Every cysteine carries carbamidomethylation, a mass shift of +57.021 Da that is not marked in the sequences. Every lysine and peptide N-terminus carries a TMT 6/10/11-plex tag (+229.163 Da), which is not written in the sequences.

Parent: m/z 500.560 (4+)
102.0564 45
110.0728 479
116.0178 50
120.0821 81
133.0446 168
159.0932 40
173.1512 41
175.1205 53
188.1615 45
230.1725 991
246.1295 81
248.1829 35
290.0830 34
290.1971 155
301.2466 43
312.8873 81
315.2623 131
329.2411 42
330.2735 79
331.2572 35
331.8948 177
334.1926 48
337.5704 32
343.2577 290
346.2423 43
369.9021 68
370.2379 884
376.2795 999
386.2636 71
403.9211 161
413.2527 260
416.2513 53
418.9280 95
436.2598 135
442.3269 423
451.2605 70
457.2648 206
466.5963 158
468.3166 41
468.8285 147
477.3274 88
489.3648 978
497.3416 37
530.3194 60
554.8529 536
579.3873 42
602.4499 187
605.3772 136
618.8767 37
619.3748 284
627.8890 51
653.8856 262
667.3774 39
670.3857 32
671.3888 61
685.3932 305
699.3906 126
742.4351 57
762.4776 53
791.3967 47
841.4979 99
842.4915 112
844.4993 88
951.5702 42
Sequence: IVHKGDECILK [high]
Intensity explained: 72%
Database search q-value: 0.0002
Protein: Desmoplakin (Dsp, E9Q557)
Residues: 487-497
Neutral mass: 1998.211 Da
Peak identities: y1 at 376.2795; tag ion at 230.1725; y2 at 489.3648; b6 3+ at 370.2379; b6 2+ at 554.8529; imm H at 110.0728; b2 at 442.3269; b1 at 343.2577; b7 2+ at 619.3748; b7 3+ at 413.2527; y3 at 602.4499; b5 3+ at 331.8948; imm C(cam) at 133.0446; b8 3+ at 466.5963; b3 2+ at 290.1971; b4 2+ at 468.8285; a1 at 315.2623; b8 2+ at 699.3906; b4 3+ at 312.8873; int. KGD at 530.3194; y4 at 762.4776; imm E at 102.0564; b3 at 579.3873; int. HKGD at 667.3774; b5 2+ at 497.3416; int. EC at 290.0830

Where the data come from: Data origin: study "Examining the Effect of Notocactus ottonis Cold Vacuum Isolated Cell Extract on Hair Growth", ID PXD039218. Sample conditions: organism: Mus musculus; material: skin; treatment: vehicle (propylene glycol, ethanol, water); time: 1 week; fraction: 4. For digestion, trypsin was used. Spectra from Q Exactive, fragmentation method HCD.